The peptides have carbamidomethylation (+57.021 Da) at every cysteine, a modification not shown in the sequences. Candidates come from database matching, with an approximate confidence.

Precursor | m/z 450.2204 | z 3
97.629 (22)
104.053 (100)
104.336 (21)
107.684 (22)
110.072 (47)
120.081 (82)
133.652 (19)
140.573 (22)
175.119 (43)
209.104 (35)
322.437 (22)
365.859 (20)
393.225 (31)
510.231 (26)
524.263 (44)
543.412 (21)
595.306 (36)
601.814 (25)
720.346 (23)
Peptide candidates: {"AHVDSMLAMFAR": 0.99}
Modifications: none
Precursor mass error: -2.5 ppm
Explained intensity: 67%
Protein: Reverse transcriptase domain-containing protein (SMACR_06591, A0A8S8ZYK5)
Residues whose order the peaks leave open: A1-H2, V3-S5, M6-L7, F10-A11
Fragment matches:
97.629 (22) [?]
104.053 (100) [M immonium]
104.336 (21) [?]
107.684 (22) [?]
110.072 (47) [H immonium]
120.081 (82) [F immonium]
133.652 (19) [?]
140.573 (22) [?]
175.119 (43) [y1]
209.104 (35) [b2]
322.437 (22) [?]
365.859 (20) [?]
393.225 (31) [y3]
510.231 (26) [b5]
524.263 (44) [y4]
543.412 (21) [?]
595.306 (36) [y5]
601.814 (25) [?]
720.346 (23) [?]

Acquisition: Species: Sordaria macrospora. Sample conditions: material: mycelium, biotin affinity-enriched proteins; medium: Biomalt maize medium. Proteins were cut into peptides with trypsin. Acquired on Q Exactive HF. Peaks come from MaxQuant's processed lists, in which most multiply charged fragments are given as 1+.